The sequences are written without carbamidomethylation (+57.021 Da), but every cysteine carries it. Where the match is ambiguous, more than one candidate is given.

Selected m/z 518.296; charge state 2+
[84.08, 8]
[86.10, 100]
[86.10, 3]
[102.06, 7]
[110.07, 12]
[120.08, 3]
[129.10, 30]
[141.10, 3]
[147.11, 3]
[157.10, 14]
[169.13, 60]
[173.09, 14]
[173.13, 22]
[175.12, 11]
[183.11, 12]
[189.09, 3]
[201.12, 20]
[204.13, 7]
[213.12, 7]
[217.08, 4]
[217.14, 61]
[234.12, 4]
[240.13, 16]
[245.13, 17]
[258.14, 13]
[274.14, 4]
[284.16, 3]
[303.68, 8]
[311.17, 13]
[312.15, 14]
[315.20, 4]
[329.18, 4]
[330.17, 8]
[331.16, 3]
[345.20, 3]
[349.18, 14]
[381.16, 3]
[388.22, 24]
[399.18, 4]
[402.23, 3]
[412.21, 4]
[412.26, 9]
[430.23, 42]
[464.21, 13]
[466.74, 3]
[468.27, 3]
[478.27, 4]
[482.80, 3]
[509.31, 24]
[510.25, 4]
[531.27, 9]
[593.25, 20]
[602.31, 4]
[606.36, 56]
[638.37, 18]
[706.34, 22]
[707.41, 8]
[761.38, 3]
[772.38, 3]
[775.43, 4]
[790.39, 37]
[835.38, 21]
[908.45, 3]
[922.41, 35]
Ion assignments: 147.11 -> y1 +K, 315.20 -> y3 +PA, 412.26 -> y4 +P, 509.31 -> y5 +P, 606.36 -> y6 +P, 303.68 -> y6²⁺, 707.41 -> y7 +T, 157.10 -> b2 +GV, 258.14 -> b3 +T, 329.18 -> b4 +A, 430.23 -> b5 +T, 201.12 -> y2-NH3, 345.20 -> y7-H2O²⁺, 240.13 -> b3-H2O, 311.17 -> b4-H2O, 129.10 -> a2, 402.23 -> a5, 274.14 -> internal TAT, 84.08 -> immonium K-NH3
Plausible peptides:
1. GVTATPPPPAK | 99%
Theoretical neutral mass: 1034.5760 Da; Bond coverage: 8 of 10; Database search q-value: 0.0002; From protein: Uncharacterized protein (PSYICH_LOCUS3702, A0A9P0CQK8); Organism: Psylliodes chrysocephalus; Neutral mass: 1034.577 Da
Further peaks fit a co-eluting peptide: ISELEDSSR, charge 2, m/z 518.25; its peaks: 175.12 -> y1, 330.17 -> b3, 349.18 -> y3, 464.21 -> y4, 593.25 -> y5, 706.34 -> y6, 835.38 -> y7, 922.41 -> y8

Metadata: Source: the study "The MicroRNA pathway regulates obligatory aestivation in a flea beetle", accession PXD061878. Origin (species): Psylliodes chrysocephalus. Sample details: material: whole body, adult females (pool of 4). The protein sample was treated with trypsin for digestion. Recorded with HCD fragmentation (instrument: Q Exactive).